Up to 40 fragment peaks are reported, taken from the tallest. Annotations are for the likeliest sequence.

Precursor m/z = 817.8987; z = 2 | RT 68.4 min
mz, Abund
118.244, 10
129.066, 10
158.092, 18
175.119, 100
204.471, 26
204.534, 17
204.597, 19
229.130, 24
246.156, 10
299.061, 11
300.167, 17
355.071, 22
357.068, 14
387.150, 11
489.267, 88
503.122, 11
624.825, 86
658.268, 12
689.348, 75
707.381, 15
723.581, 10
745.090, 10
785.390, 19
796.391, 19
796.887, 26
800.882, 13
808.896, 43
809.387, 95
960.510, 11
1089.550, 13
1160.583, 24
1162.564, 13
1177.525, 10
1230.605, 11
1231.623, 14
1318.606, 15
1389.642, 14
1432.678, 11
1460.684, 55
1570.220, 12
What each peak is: 175.119 -> y1 +R, 246.156 -> y2 +A, 707.381 -> y6, 489.267 -> y8^2+ +NR, 624.825 -> y11^2+ +AAE, 689.348 -> y12^2+ +E, 129.066 -> b2 +GA, 387.150 -> b4 +EE, 658.268 -> b7 +AAE, 1318.606 -> b12, 1389.642 -> b13 +A, 1460.684 -> b14 +A, 158.092 -> y1-NH3, 229.130 -> y2-NH3, 300.167 -> y3-NH3, 960.510 -> y8-NH3, 1089.550 -> y9-NH3, 1160.583 -> y10-NH3, 1231.623 -> y11-NH3, 1432.678 -> a14, 808.896 -> parent-H2O^2+, 809.387 -> parent-NH3^2+
ID: GAEEAAENRNYLAAR (confidence 99%)
Calculated mass: 1633.7808 Da
Backbone bonds with an ion: 8 of 14
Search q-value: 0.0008
Protein match: Vinculin (Vinc, O46037)
Species: Drosophila melanogaster
Observed mass: 1633.783 Da
Residues the ladder does not order: G1-A2, A5-E7, N8-R9, N10-L12

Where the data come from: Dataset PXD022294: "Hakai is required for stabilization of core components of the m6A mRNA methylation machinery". Organism: Drosophila melanogaster. Conditions of this sample: strain: S2R+; material: cells; genotype: control knockdown (lacZ dsRNA). The protease here was trypsin. The peptide ions were fragmented by HCD; the mass spectrometer was Q Exactive Plus.